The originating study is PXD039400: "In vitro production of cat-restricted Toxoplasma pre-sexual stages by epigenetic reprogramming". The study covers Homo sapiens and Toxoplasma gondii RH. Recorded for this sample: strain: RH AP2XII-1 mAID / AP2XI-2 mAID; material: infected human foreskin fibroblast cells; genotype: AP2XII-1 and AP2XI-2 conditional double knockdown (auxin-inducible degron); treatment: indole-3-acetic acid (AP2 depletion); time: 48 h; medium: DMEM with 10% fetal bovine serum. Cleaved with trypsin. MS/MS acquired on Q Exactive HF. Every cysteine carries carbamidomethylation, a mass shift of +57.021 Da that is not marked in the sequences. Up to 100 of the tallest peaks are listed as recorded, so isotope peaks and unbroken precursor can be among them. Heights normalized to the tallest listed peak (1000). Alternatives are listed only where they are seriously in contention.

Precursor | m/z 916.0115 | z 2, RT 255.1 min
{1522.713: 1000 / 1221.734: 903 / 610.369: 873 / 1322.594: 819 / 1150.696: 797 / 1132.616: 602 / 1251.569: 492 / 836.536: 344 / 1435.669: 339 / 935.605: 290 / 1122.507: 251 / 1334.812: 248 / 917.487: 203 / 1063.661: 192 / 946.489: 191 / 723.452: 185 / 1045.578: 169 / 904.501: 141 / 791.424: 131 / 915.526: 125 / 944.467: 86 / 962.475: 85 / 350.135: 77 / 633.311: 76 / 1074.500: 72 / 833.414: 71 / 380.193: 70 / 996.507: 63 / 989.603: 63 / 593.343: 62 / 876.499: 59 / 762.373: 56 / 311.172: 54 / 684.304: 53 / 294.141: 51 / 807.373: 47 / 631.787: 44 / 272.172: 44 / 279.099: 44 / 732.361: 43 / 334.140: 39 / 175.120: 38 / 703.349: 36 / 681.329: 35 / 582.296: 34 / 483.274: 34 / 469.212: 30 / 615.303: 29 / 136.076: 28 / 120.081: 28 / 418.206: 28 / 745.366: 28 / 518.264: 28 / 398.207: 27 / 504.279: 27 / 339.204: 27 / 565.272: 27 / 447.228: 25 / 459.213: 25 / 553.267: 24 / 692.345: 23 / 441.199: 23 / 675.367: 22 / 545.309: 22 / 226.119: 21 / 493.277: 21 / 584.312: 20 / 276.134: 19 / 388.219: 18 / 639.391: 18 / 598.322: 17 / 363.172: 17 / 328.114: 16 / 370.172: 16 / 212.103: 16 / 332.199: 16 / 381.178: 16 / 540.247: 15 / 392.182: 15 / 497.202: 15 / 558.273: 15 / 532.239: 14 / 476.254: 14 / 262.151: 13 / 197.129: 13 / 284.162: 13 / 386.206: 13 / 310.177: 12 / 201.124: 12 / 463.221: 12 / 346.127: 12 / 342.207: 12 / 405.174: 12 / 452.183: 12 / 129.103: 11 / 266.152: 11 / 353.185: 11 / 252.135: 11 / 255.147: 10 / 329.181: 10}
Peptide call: YDAFLASQVLIPQIPR
Match probability: 0.99
PTMs: none
Monoisotopic mass: 1830.0040 Da
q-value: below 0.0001
From protein: Ribosomal protein (BN1205_030320, B9PZT4)
Residues: 106-121
Measured neutral mass: 1830.008 Da
Order not fixed by the main ion series: Y1-D2, P12-I14
Assignments: 175.120 = y1 +R, 272.172 = y2 +P, 610.369 = y5 +PQI, 723.452 = y6 +I, 836.536 = y7 +L, 935.605 = y8 +V, 1063.661 = y9 +Q, 1150.696 = y10 +S, 1221.734 = y11 +A, 1334.812 = y12 +L, 279.099 = b2 +YD, 350.135 = b3 +A, 497.202 = b4 +F, 681.329 = b6 +LA, 255.147 = y2-NH3, 593.343 = y5-NH3, 469.212 = a4, 226.119 = internal PQ, 332.199 = internal AFL, 334.140 = internal DAF, 339.204 = internal IPQ, 386.206 = internal ASQV, 447.228 = internal DAFL, 120.081 = imm(F), 136.076 = imm(Y)
Likely co-fragmented peptide: NPVSIAECSLEELTDR/2 at m/z 916.95, with 212.103 = b2, 311.172 = b3, 504.279 = y4, 962.475 = y8, 1122.507 = y9, 1322.594 = y11, 1435.669 = y12, 1522.713 = y13